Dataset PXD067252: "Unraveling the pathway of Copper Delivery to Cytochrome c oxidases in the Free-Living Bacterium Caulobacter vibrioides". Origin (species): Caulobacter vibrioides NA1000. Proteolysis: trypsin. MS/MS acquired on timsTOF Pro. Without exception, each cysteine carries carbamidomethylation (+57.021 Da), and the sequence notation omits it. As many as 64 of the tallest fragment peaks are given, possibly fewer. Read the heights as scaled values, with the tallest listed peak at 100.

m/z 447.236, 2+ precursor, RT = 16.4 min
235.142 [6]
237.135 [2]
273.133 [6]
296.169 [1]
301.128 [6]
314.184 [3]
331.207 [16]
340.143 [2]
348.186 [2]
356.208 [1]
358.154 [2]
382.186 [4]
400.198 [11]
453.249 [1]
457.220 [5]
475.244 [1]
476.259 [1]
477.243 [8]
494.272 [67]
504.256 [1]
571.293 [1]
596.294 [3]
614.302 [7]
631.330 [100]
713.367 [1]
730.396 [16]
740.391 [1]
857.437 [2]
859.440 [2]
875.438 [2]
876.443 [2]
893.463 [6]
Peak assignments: 331.207 y3+ +GVR; 494.272 y4+ +Y; 631.330 y5+ +H; 730.396 y6+ +V; 400.198 b3+ +YVH; 314.184 y3-NH3+; 476.259 y4-H2O+; 477.243 y4-NH3+; 614.302 y5-NH3+; 713.367 y6-NH3+; 382.186 b3-H2O+; 235.142 a2+; 893.463 parent+; 237.135 internal VH; 273.133 internal HY-CO; 301.128 internal HY; 457.220 internal VHYG
Matches:
- YVHYGVR | 99%
Chemical formula: C42H60N12O10
Calculated mass: 892.4555 Da
Bonds covered: 4 of 6
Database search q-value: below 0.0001
Protein: Transketolase (CCNA_03735, A0A0H3CFS6)
Protein positions: 398-404
Organism: Caulobacter vibrioides
Order not fixed by the main ion series: G5-R7